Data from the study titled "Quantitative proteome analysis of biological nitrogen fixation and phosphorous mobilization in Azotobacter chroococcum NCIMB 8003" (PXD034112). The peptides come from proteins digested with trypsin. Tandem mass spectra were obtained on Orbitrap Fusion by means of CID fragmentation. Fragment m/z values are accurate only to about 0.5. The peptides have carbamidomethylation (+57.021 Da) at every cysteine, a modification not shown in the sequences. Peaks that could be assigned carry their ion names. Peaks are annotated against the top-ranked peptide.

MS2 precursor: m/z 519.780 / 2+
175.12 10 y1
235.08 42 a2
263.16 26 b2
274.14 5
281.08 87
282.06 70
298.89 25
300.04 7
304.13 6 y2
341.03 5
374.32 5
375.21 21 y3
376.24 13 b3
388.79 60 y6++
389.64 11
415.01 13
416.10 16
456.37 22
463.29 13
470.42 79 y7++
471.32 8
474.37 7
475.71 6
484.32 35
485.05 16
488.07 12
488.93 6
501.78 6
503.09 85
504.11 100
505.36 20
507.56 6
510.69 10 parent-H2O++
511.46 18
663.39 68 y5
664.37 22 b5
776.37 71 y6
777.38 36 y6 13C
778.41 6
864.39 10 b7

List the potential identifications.
1. VYLCKAER - almost certain, 99%

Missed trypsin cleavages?
Missed cleavages: 1; C-terminal to K5.

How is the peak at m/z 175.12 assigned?
m/z 175.12 is labelled y1, which refers to the last residue (R), charge 1+.